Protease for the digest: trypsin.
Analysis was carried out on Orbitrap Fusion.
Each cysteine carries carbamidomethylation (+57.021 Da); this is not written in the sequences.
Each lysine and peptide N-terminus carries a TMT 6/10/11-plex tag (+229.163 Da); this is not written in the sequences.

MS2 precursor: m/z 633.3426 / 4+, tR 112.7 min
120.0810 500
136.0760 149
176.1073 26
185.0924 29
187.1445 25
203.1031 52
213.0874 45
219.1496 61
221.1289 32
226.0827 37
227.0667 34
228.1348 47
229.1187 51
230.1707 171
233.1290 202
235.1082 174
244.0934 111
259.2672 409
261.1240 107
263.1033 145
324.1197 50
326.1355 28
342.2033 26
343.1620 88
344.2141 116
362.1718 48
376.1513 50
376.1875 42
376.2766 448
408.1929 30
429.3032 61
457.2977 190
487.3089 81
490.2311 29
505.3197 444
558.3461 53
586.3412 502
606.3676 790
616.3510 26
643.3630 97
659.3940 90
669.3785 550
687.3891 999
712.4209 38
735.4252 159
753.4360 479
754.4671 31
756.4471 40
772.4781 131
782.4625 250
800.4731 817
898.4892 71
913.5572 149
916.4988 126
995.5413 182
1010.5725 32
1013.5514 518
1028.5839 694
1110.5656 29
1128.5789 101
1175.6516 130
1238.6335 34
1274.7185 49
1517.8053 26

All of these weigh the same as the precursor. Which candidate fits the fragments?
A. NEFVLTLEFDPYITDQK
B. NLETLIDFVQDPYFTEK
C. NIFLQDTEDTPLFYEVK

Candidate B, NLETLIDFVQDPYFTEK.

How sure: 0.99
Assigned peaks: 120.0810 [imm F]; 136.0760 [imm Y]; 185.0924 [DP-CO internal]; 213.0874 [DP internal]; 228.1348 [VQ internal]; 229.1187 [ID internal]; 230.1707 [whole tag]; 233.1290 [PY-CO internal]; 235.1082 [DF-CO internal]; 244.0934 [QD internal]; 261.1240 [PY internal]; 263.1033 [DF internal]; 342.2033 [LID internal]; 343.1620 [VQD internal]; 344.2141 [b1]; 362.1718 [DFV internal]; 376.1513 [DPY internal]; 376.1875 [IDF internal]; 376.2766 [y1]; 408.1929 [PYF internal]; 429.3032 [a2]; 457.2977 [b2]; 487.3089 [y2-H2O]; 490.2311 [DFVQ internal]; 505.3197 [y2]; 558.3461 [a3]; 586.3412 [b3]; 606.3676 [y3]; 659.3940 [a4]; 669.3785 [b4-H2O]; 687.3891 [b4]; 735.4252 [y4-H2O]; 753.4360 [y4]; 772.4781 [a5]; 782.4625 [b5-H2O]; 800.4731 [b5]; 898.4892 [y5-H2O]; 913.5572 [b6]; 916.4988 [y5]; 995.5413 [y6-H2O]; 1010.5725 [b7-H2O]; 1013.5514 [y6]; 1028.5839 [b7]; 1110.5656 [y7-H2O]; 1128.5789 [y7]; 1175.6516 [b8]; 1238.6335 [y8-H2O]; 1274.7185 [b9]; 1517.8053 [b11]